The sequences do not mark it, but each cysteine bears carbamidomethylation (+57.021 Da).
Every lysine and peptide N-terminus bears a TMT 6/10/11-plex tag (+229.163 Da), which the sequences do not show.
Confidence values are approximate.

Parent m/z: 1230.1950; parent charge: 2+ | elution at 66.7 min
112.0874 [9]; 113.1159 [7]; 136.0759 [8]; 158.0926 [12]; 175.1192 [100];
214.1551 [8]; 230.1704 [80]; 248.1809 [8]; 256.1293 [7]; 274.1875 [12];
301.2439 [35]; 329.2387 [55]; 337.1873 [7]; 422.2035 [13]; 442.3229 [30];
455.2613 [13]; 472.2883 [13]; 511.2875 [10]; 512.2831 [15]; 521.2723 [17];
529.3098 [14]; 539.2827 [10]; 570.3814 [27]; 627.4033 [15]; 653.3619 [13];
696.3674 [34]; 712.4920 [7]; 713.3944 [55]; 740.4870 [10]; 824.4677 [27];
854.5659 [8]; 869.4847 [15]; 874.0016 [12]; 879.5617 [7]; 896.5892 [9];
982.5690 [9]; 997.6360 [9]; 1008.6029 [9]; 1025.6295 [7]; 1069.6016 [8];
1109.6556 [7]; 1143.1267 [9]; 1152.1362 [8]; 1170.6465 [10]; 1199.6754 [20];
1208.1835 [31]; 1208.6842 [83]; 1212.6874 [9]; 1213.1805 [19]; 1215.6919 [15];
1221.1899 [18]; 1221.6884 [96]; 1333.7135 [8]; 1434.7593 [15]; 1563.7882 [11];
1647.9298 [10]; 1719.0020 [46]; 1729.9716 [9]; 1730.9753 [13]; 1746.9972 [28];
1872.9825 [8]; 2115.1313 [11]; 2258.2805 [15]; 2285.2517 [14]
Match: VLQGLRETYTSLGVPSGPTVR
Estimated probability: 99%
Mods: only the fixed ones
Calculated monoisotopic mass: 2458.3747 Da
Precursor mass error: +0.3 ppm
Cleavages seen: 18 of 20
Source protein: Allophycocyanin, beta subunit (apcF, O50209)
Ions assigned: 175.1192 [y1], 274.1875 [y2], 472.2883 [y4], 529.3098 [y5], 713.3944 [y7], 869.4847 [y9], 982.5690 [y10], 1069.6016 [y11], 1170.6465 [y12], 1333.7135 [y13], 1434.7593 [y14], 1563.7882 [y15], 329.2387 [b1], 442.3229 [b2], 570.3814 [b3], 627.4033 [b4], 740.4870 [b5], 896.5892 [b6], 1025.6295 [b7], 1647.9298 [b13], 824.4677 [b13^2], 1746.9972 [b14], 874.0016 [b14^2], 2285.2517 [b20], 158.0926 [y1-NH3], 455.2613 [y4-NH3], 512.2831 [y5-NH3], 696.3674 [y7-NH3], 1872.9825 [y18-NH3], 879.5617 [b6-NH3], 1008.6029 [b7-NH3], 1109.6556 [b8-NH3], 1729.9716 [b14-NH3], 301.2439 [a1], 712.4920 [a5], 997.6360 [a7], 1719.0020 [a14], 1221.1899 [precursor-H2O^2], 1221.6884 [precursor-NH3^2], 256.1293 [internal-GPT], 539.2827 [internal-PSGPTV], 112.0874 [imm R-NH3], 136.0759 [imm Y], 230.1704 [cleaved tag], 1730.9753 [b14-NH3 iso1]

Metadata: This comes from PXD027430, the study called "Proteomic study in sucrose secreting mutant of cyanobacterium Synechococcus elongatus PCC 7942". The sample under study is from Synechococcus elongatus PCC 7942 = FACHB-805. Conditions of this sample: strain: PCC 7942. Digested with trypsin. Source instrument: Q Exactive HF.